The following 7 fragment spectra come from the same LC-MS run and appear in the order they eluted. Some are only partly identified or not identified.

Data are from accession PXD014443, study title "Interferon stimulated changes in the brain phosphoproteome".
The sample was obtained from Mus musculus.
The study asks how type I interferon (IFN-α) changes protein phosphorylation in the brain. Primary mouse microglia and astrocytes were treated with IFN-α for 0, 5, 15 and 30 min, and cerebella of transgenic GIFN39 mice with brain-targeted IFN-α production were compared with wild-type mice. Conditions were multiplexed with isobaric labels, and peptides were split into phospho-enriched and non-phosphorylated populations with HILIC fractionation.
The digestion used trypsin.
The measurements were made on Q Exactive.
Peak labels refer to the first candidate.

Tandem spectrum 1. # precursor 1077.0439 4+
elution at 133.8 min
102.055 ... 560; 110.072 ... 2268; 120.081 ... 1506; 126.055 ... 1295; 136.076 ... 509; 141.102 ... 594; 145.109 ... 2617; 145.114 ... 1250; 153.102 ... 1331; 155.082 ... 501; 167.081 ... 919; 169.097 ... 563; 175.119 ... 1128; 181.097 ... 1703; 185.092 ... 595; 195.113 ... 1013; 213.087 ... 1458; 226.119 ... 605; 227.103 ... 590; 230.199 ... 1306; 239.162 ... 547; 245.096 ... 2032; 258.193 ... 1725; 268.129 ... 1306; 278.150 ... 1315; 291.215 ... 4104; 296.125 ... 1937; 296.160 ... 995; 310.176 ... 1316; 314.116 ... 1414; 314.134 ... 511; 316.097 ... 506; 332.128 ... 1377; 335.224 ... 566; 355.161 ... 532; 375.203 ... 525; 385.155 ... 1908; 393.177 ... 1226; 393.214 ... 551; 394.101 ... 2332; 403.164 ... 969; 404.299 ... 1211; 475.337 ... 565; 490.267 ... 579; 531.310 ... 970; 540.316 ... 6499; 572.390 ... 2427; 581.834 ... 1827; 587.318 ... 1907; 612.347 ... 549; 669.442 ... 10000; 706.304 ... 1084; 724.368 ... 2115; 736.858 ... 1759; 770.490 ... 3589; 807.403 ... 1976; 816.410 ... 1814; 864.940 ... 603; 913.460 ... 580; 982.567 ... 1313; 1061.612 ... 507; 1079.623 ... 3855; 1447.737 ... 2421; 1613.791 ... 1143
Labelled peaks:
| m/z | ion |
|---|---|
| 291.215 | y1 +K[iTRAQ4plex] |
| 404.299 | y2 +L |
| 475.337 | y3 +A |
| 572.390 | y4 +P |
| 669.442 | y5 +P |
| 335.224 | y5++ |
| 770.490 | y6 +T |
| 982.567 | y8 +PD |
| 1079.623 | y9 +P |
| 540.316 | y9++ |
| 736.858 | y12++ +PDT[Phospho] |
| 258.193 | b1 +[iTRAQ4plex]-I |
| 612.347 | b4 +PQE |
| 1447.737 | b12 |
| 724.368 | b12++ |
| 816.410 | b14++ +PS |
| 864.940 | b15++ +P |
| 913.460 | b16++ +P |
| 1061.612 | y9-H2O |
| 531.310 | y9-H2O++ |
| 581.834 | y10-H3PO4++ |
| 1613.791 | b14-H2O |
| 807.403 | b14-H2O++ |
| 230.199 | a1 |
| 141.102 | int(PA-CO) |
| 167.081 | int(PS-H2O) |
| 169.097 | int(PA) |
| 185.092 | int(PS) |
| 195.113 | int(PP) |
| 213.087 | int(DP) |
| 226.119 | int(PQ) |
| 227.103 | int(EP) |
| 245.096 | int(PM[Oxidation]) |
| 278.150 | int(PPT-H2O) |
| 296.125 | int(SPE-H2O) |
| 296.160 | int(PPT) |
| 314.116 | int(PM[Oxidation]S-H2O) |
| 314.134 | int(SPE) |
| 332.128 | int(PM[Oxidation]S) |
| 355.161 | int(PQE) |
| 393.214 | int(PPPT) |
| 394.101 | int(PDT[Phospho]) |
| 403.164 | int(PM[Oxidation]SA) |
| 490.267 | int(PPPPT) |
| 587.318 | int(PPPPPT) |
| 102.055 | immonium E |
| 145.109 | intact tag |
Hits:
#1 [iTRAQ4plex]-IPQEPRPSPEGDPSPPPPPTPM[Oxidation]SALVPDT[Phospho]PPDTPPALK[iTRAQ4plex] as its M+1 isotope [likely, 70%]
#2 [iTRAQ4plex]-IPQEPRPSPEGDPSPPPPPT[Phospho]PM[Oxidation]SALVPDTPPDTPPALK[iTRAQ4plex] as its M+1 isotope [long shot, 15%]
#3 [iTRAQ4plex]-IPQEPRPSPEGDPSPPPPPTPM[Oxidation]S[Phospho]ALVPDTPPDTPPALK[iTRAQ4plex] as its M+1 isotope [long shot, 5%]
Too few site-determining ions to place the modification firmly.

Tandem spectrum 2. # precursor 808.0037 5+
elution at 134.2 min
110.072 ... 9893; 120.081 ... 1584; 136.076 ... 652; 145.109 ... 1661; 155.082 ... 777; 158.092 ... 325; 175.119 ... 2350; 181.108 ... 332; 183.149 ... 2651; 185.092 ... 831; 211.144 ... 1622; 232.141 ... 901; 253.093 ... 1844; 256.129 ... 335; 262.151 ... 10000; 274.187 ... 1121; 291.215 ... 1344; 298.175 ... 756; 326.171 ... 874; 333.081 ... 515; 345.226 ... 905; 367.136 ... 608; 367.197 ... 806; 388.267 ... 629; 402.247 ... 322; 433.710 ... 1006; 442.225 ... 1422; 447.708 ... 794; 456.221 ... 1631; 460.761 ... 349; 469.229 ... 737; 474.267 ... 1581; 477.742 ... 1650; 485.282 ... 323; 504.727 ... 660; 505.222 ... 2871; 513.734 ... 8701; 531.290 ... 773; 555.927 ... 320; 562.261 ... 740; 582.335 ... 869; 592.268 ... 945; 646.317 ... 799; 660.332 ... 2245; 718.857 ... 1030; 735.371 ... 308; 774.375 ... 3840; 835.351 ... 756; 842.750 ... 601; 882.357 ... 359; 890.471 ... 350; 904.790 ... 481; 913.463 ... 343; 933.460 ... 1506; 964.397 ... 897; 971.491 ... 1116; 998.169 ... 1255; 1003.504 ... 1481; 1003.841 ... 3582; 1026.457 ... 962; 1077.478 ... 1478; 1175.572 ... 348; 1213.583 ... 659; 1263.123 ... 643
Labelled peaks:
| m/z | ion |
|---|---|
| 175.119 | y1 +R |
| 262.151 | y2 +S |
| 592.268 | y5 +SQD |
| 835.351 | y7 +NE |
| 964.397 | y8 +E |
| 1077.478 | y9 +L |
| 718.857 | y11++ +SK[iTRAQ4plex] |
| 1213.583 | y18++ |
| 1263.123 | y19++ +V |
| 933.460 | y22+++ +SSV |
| 1003.504 | y24+++ +PL |
| 232.141 | b1 +[iTRAQ4plex]-S |
| 345.226 | b2 +L |
| 474.267 | b3 +E |
| 531.290 | b4 +G |
| 660.332 | b5 +E |
| 774.375 | b6 +N |
| 456.221 | b7++ +H |
| 1026.457 | b8 +D |
| 513.734 | b8++ |
| 562.261 | b9++ +P |
| 158.092 | y1-NH3 |
| 447.708 | b7-NH3++ |
| 504.727 | b8-H2O++ |
| 505.222 | b8-NH3++ |
| 183.149 | int(PL-CO) |
| 211.144 | int(PL) |
| 253.093 | int(HD) |
| 298.175 | int(PLS) |
| 326.171 | int(DPL) |
| 367.136 | int(NHD) |
| 402.247 | int(K[iTRAQ4plex]E) |
| 110.072 | immonium H |
| 145.109 | intact tag |
| 1003.841 | y24+++ iso1 |
Hits:
#1 [iTRAQ4plex]-SLEGENHDPLSSVVK[iTRAQ4plex]EEQMAESK[iTRAQ4plex]LENESQDSR as its M+2 isotope [near certain, 99%]
Matched intensity: 77%

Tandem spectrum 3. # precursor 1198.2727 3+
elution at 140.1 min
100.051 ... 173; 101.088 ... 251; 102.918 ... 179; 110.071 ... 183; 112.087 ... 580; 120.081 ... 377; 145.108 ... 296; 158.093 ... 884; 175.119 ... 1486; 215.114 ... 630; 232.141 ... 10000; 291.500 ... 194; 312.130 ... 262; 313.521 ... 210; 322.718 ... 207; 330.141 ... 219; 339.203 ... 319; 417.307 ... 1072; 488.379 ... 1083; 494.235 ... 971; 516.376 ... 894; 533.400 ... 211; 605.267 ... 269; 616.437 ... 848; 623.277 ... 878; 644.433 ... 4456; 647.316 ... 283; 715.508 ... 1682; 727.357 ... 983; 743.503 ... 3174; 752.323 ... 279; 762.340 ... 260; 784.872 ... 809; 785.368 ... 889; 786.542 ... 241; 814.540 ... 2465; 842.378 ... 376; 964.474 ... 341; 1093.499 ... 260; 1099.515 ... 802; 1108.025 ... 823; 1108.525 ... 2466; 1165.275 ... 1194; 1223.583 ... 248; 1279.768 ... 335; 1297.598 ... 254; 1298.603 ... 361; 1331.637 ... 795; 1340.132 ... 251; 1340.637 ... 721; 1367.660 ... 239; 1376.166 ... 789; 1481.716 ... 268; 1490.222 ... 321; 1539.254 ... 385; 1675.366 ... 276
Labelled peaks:
| m/z | ion |
|---|---|
| 175.119 | y1 +R |
| 232.141 | y2 +G |
| 494.235 | y4 +FD |
| 623.277 | y5 +E |
| 752.323 | y6 +E |
| 964.474 | y8 +VI |
| 1297.598 | y11 +GFE |
| 727.357 | y12++ +R |
| 784.872 | y13++ +D |
| 842.378 | y14++ +D |
| 1108.025 | y19++ |
| 417.307 | b1 +[iTRAQ4plex]-K[iTRAQ4plex] |
| 516.376 | b2 +V |
| 644.433 | b3 +Q |
| 322.718 | b3++ |
| 743.503 | b4 +V |
| 814.540 | b5 +A |
| 158.093 | y1-NH3 |
| 215.114 | y2-NH3 |
| 330.141 | y3-NH3 |
| 605.267 | y5-H2O |
| 1099.515 | y19-NH3++ |
| 1340.637 | y24-H3PO4++ |
| 1376.166 | y25-H3PO4++ |
| 1539.254 | y28-H3PO4++ |
| 1279.768 | b10-H3PO4 |
| 488.379 | a2 |
| 616.437 | a3 |
| 715.508 | a4 |
| 786.542 | a5 |
| 1165.275 | p-H3PO4+++ |
| 647.316 | int(PPLSHD) |
| 110.071 | immonium H |
| 112.087 | immonium R-NH3 |
| 120.081 | immonium F |
| 145.108 | intact tag |
| 785.368 | y13++ iso1 |
| 1108.525 | y19++ iso1 |
| 1298.603 | y11 iso1 |
Hits:
#1 [iTRAQ4plex]-K[iTRAQ4plex]VQVAPLQ[Deamidated]GS[Phospho]PPLSHDDRGFEVIEEFDGR as its M+1 isotope [toss-up, 55%]
#2 [iTRAQ4plex]-K[iTRAQ4plex]VQVAPLQGS[Phospho]PPLSHDDRGFEVIEEFDGR as its M+2 isotope [long shot, 35%]
The extra dalton could be deamidation or an isotope peak.

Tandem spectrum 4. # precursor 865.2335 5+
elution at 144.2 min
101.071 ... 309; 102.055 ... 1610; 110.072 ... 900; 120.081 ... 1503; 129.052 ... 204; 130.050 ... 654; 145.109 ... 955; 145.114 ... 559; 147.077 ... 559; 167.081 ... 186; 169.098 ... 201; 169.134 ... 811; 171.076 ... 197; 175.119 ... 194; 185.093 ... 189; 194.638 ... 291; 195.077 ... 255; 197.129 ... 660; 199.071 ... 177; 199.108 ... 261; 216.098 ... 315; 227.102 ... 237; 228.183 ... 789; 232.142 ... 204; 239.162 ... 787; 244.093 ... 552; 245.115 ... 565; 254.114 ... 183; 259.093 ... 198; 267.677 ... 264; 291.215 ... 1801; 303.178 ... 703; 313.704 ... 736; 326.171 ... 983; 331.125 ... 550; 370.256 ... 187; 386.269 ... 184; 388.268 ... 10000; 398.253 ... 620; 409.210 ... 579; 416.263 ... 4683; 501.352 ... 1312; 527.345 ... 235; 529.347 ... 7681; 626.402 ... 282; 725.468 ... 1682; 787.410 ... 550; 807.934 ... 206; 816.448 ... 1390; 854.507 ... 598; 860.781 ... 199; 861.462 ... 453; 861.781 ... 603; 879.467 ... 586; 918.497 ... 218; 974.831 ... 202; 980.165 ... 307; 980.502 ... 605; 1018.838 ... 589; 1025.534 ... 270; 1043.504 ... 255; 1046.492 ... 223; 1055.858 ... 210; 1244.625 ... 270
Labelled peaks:
| m/z | ion |
|---|---|
| 291.215 | y1 +K[iTRAQ4plex] |
| 388.268 | y2 +P |
| 194.638 | y2++ |
| 501.352 | y3 +L |
| 918.497 | y7 |
| 816.448 | y12++ |
| 303.178 | b2 +[iTRAQ4plex]-AS |
| 416.263 | b3 +L |
| 529.347 | b4 +L |
| 626.402 | b5 +P |
| 725.468 | b6 +V |
| 854.507 | b7 +E |
| 370.256 | y2-H2O |
| 807.934 | y12-NH3++ |
| 879.467 | y14-H3PO4++ |
| 398.253 | b3-H2O |
| 167.081 | int(PS-H2O) |
| 169.134 | int(PV-CO) |
| 185.093 | int(PS) |
| 197.129 | int(PV) |
| 216.098 | int(SQ) |
| 244.093 | int(QD) |
| 326.171 | int(PVE) |
| 331.125 | int(SQD) |
| 101.071 | immonium Q |
| 102.055 | immonium E |
| 120.081 | immonium F |
| 145.109 | intact tag |
Hits:
#1 [iTRAQ4plex]-ASLLPVETSQDLEDK[iTRAQ4plex]MEGSFGS[Phospho]PSK[iTRAQ4plex]QESSENLPK[iTRAQ4plex] as its M+1 isotope [likely, 80%]

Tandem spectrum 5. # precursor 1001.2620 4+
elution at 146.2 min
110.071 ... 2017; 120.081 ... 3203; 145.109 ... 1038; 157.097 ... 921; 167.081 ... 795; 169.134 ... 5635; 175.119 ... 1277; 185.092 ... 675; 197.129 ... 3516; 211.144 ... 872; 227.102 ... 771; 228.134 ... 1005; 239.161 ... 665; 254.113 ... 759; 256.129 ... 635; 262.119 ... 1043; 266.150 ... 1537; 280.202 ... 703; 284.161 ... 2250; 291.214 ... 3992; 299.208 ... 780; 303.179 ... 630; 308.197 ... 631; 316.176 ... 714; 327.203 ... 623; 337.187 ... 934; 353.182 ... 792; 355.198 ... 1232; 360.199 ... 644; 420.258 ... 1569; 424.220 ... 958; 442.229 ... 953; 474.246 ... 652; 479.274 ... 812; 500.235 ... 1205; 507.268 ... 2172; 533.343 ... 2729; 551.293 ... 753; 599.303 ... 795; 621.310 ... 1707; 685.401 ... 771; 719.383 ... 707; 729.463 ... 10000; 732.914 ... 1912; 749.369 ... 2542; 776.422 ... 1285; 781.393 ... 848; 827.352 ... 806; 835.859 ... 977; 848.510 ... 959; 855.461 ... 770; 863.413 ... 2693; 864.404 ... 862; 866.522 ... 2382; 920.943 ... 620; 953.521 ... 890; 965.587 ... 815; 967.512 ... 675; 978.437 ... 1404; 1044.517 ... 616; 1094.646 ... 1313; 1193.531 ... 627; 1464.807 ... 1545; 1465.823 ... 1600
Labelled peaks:
| m/z | ion |
|---|---|
| 291.214 | y1 +K[iTRAQ4plex] |
| 420.258 | y2 +E |
| 533.343 | y3 +L |
| 729.463 | y5 +PV |
| 866.522 | y6 +H |
| 965.587 | y7 +V |
| 1464.807 | y12 |
| 732.914 | y12++ |
| 776.422 | y13++ +S |
| 855.461 | y15++ +SA |
| 953.521 | y17++ +PV |
| 303.179 | b2 +[iTRAQ4plex]-GT |
| 360.199 | b3 +G |
| 507.268 | b4 +F |
| 621.310 | b5 +N |
| 749.369 | b6 +Q |
| 863.413 | b7 +N |
| 978.437 | b8 +N[Deamidated] |
| 1193.531 | b11 +GTG |
| 308.197 | y4-NH3++ |
| 848.510 | y6-H2O |
| 479.274 | a4 |
| 157.097 | int(GV) |
| 167.081 | int(SP-H2O) |
| 169.134 | int(VP-CO) |
| 185.092 | int(SP) |
| 197.129 | int(VP) |
| 228.134 | int(GLG) |
| 256.129 | int(ASP) |
| 262.119 | int(FN) |
| 266.150 | int(PVS-H2O) |
| 284.161 | int(PVS) |
| 327.203 | int(GLGV) |
| 355.198 | int(PVSA) |
| 442.229 | int(PVSAS) |
| 500.235 | int(PSSVE) |
| 599.303 | int(PSSVEV) |
| 110.071 | immonium H |
| 120.081 | immonium F |
| 145.109 | intact tag |
| 1465.823 | y12 iso1 |
Hits:
#1 [iTRAQ4plex]-GTGFNQNN[Deamidated]GTGSENFGLGVVPVSASPSSVEVHPVLEK[iTRAQ4plex] as its M+1 isotope [very likely, 85%]
Matched intensity: 80%

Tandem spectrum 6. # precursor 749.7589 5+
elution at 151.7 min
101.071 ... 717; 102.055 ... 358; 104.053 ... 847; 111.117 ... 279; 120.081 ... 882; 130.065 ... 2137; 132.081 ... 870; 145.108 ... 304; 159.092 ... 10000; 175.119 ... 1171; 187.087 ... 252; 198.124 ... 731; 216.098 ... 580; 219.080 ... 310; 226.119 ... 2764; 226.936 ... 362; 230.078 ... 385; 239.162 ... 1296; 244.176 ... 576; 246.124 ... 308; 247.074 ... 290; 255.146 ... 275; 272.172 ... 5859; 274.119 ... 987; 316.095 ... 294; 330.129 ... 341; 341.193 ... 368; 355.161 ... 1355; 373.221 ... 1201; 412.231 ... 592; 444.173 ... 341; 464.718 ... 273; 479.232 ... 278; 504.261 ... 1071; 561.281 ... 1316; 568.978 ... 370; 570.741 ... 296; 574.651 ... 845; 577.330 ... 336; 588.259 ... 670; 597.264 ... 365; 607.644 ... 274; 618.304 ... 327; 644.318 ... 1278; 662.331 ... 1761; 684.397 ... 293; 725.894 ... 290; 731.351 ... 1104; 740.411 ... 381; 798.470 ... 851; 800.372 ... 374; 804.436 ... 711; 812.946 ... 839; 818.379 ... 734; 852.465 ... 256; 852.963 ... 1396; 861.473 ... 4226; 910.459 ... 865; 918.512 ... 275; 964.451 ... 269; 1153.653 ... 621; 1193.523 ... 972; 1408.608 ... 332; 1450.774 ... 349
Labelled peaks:
| m/z | ion |
|---|---|
| 175.119 | y1 +R |
| 272.172 | y2 +P |
| 910.459 | y14++ |
| 244.176 | b1 +[iTRAQ4plex]-V |
| 373.221 | b2 +E |
| 504.261 | b3 +M |
| 561.281 | b4 +G |
| 662.331 | b5 +T |
| 964.451 | b8 +SSQ |
| 1193.523 | b10 +ND |
| 255.146 | y2-NH3 |
| 341.193 | y3-H3PO4 |
| 412.231 | y4-H3PO4 |
| 798.470 | y6-H3PO4 |
| 1153.653 | y9-H3PO4 |
| 577.330 | y9-H3PO4++ |
| 684.397 | y11-H3PO4++ |
| 812.946 | y13-H3PO4++ |
| 861.473 | y14-H3PO4++ |
| 644.318 | b5-H2O |
| 731.351 | b6-H2O |
| 818.379 | b7-H2O |
| 198.124 | int(PQ-CO) |
| 216.098 | int(SQ) |
| 219.080 | int(MS) |
| 226.119 | int(PQ) |
| 230.078 | int(ND) |
| 246.124 | int(SW-CO) |
| 247.074 | int(DM) |
| 274.119 | int(SW) |
| 330.129 | int(DVD) |
| 355.161 | int(PQE) |
| 444.173 | int(NDVD) |
| 101.071 | immonium Q |
| 102.055 | immonium E |
| 104.053 | immonium M |
| 159.092 | immonium W |
| 145.108 | intact tag |
Hits:
#1 [iTRAQ4plex]-VEMGTSSQNDVDMSWIPQETLNQINK[iTRAQ4plex]AS[Phospho]PR as its M+1 isotope [near certain, 98%]
Matched intensity: 77%

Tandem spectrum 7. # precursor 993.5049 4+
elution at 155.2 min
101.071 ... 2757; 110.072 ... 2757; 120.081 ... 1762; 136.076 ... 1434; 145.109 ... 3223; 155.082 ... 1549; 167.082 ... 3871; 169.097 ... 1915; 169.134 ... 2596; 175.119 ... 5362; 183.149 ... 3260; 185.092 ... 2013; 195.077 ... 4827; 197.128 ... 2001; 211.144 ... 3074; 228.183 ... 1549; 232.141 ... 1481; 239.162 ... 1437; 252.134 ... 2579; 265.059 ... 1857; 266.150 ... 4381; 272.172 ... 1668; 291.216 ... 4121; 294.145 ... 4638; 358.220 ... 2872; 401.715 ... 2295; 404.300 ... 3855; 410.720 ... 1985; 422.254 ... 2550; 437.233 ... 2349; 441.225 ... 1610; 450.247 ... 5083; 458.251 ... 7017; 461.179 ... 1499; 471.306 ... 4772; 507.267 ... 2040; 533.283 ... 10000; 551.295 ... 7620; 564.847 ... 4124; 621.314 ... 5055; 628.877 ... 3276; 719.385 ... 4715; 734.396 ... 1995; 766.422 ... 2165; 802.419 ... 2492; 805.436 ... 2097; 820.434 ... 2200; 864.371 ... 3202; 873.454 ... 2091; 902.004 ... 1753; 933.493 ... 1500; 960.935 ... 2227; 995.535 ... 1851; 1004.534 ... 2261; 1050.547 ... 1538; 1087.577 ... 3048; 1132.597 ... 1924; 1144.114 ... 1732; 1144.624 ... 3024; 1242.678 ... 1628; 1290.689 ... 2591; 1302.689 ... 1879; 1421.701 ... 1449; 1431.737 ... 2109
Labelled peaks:
| m/z | ion |
|---|---|
| 175.119 | y1 +R |
| 458.251 | y3 +PW |
| 621.314 | y4 +Y |
| 734.396 | y5 +L |
| 805.436 | y6 +A |
| 933.493 | y7 +Q |
| 1004.534 | y8 +A |
| 1132.597 | y9 +Q |
| 1302.689 | y11 +GL |
| 1431.737 | y12 +E |
| 902.004 | y14++ +K[iTRAQ4plex]V |
| 1087.577 | y18++ |
| 1144.114 | y19++ +L |
| 232.141 | b1 +[iTRAQ4plex]-S |
| 450.247 | b3 +AF |
| 551.295 | b4 +T |
| 719.385 | b6 +PA |
| 820.434 | b7 +T |
| 441.225 | y3-NH3 |
| 1050.547 | y17-NH3++ |
| 533.283 | b4-H2O |
| 802.419 | b7-H2O |
| 873.454 | b8-H2O |
| 422.254 | a3 |
| 167.082 | int(PS-H2O) |
| 169.097 | int(PA) |
| 169.134 | int(PV-CO) |
| 185.092 | int(PS) |
| 197.128 | int(PV) |
| 265.059 | int(S[Phospho]P) |
| 101.071 | immonium Q |
| 120.081 | immonium F |
| 136.076 | immonium Y |
| 145.109 | intact tag |
| 1144.624 | y19++ iso1 |
Hits:
#1 [iTRAQ4plex]-SAFTPATATGSS[Phospho]PSPVLGQGEK[iTRAQ4plex]VEGLQAQALYPWR as its M+1 isotope [long shot, 35%]
#2 [iTRAQ4plex]-SAFTPATATGSSPS[Phospho]PVLGQGEK[iTRAQ4plex]VEGLQAQALYPWR as its M+1 isotope [long shot, 25%]
#3 [iTRAQ4plex]-SAFTPATAT[Phospho]GSSPSPVLGQGEK[iTRAQ4plex]VEGLQAQALYPWR as its M+1 isotope [long shot, 20%]
#4 [iTRAQ4plex]-SAFTPATATGS[Phospho]SPSPVLGQGEK[iTRAQ4plex]VEGLQAQALYPWR as its M+1 isotope [long shot, 10%]
Too few site-determining ions to place the modification firmly.